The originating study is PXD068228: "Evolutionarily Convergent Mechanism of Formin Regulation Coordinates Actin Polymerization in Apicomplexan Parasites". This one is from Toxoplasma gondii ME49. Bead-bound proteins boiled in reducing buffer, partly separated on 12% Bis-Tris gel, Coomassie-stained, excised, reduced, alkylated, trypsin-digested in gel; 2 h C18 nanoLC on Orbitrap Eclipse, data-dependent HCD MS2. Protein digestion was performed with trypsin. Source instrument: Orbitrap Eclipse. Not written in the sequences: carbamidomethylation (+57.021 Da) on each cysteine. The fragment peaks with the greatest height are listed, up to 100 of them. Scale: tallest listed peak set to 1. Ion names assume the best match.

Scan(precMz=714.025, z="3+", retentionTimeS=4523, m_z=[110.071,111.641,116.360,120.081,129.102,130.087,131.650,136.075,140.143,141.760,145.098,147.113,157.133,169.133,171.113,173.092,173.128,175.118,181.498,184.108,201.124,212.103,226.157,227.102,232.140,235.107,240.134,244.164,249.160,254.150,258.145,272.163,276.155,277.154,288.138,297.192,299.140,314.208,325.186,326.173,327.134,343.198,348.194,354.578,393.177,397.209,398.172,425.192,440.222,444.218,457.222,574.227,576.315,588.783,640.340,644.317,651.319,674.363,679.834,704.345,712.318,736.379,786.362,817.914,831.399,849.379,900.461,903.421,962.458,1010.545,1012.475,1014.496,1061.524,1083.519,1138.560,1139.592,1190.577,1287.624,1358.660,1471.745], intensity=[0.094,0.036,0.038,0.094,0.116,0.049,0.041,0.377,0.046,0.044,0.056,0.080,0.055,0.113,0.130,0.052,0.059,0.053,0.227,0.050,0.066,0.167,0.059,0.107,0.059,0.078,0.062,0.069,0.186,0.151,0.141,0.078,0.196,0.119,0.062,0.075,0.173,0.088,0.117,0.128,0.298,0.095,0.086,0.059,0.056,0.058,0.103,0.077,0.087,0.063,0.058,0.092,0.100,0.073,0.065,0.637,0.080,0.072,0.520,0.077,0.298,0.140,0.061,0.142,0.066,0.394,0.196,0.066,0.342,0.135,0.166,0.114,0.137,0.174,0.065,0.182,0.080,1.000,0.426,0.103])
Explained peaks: 110.071 (imm. H) | 129.102 (y1-H2O) | 130.087 (y1-NH3) | 136.075 (imm. Y) | 145.098 (int TA-CO) | 147.113 (y1) | 171.113 (b2) | 173.092 (int TA) | 227.102 (int PE) | 235.107 (int AY) | 244.164 (a3) | 249.160 (int YI-CO) | 254.150 (b3-H2O) | 258.145 (y2-H2O) | 272.163 (b3) | 276.155 (y2) | 277.154 (int YI) | 299.140 (int YY-CO) | 325.186 (b4-H2O) | 326.173 (int PEV) | 327.134 (int YY) | 343.198 (b4) | 348.194 (int YIA) | 393.177 (int GTAY) | 397.209 (int APEV) | 398.172 (int AYY) | 425.192 (y7 2+) | 440.222 (int YYI) | 576.315 (int PEVLH) | 644.317 (y11 2+) | 651.319 (b6-H2O) | 679.834 (y12 2+) | 712.318 (y6) | 736.379 (y13 2+) | 817.914 (y14 2+) | 849.379 (y7) | 962.458 (y8) | 1061.524 (y9) | 1190.577 (y10) | 1287.624 (y11) | 1358.660 (y12) | 1471.745 (y13)
Likeliest peptide: IGTAYYIAPEVLHGTYDEK (secure, 99%)
PTMs: none; Elemental formula: C99H146N22O31; Bond coverage: 14 of 18; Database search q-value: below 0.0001; Protein match: non-specific serine/threonine protein kinase (CDPK1, A0A125YH30); Organism: Toxoplasma gondii; Order taken from the database: I1-G2, G14-D17